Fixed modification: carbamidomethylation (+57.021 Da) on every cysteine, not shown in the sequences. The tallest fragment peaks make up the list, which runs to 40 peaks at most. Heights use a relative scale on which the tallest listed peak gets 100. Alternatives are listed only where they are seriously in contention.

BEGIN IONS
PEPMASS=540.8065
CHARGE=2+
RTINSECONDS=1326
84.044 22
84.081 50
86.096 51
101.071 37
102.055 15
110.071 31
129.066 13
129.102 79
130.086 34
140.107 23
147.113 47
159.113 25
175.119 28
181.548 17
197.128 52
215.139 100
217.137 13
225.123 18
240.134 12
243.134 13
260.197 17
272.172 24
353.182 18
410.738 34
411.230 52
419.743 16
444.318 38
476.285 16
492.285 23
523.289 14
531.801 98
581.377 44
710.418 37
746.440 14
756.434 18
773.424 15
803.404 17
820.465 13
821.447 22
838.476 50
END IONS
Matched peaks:
imm. E-H2O 84.044
imm. K-NH3 84.081
imm. L/I 86.096
imm. Q 101.071
a1 102.055
imm. H 110.071
y1-H2O 129.102
y1-NH3 130.086
y1 147.113
a2 215.139
b2-H2O 225.123
b2 243.134
y2 260.197
b3-H2O 353.182
y6-H2O++ 410.738
y6-NH3++ 411.230
y6++ 419.743
y3 444.318
y7++ 476.285
p-H2O++ 531.801
y4 581.377
y5 710.418
b6-H2O 803.404
y6-H2O 820.465
y6-NH3 821.447
y6 838.476
Likeliest peptide: EIQEHK(prop)IK
Match confidence: probable
Runners-up: none
Calculated monoisotopic mass: 1079.5975 Da | Precursor error: +0.9 ppm | From protein: Septin-7 (SEPTIN7, Q16181) | Measured neutral mass: 1079.598 Da | Order taken from the database: none

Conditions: The study's record names Escherichia coli and Homo sapiens. Sample details: strain: A549; material: cells; treatment: 4% formaldehyde fixation; dose: 1 mM labeling reagent; time: 30 min labeling; medium: Ham's F-12K with 10% FBS. Protease for the digest: trypsin. Peptides were fragmented with HCD and the spectra were recorded on Orbitrap Eclipse.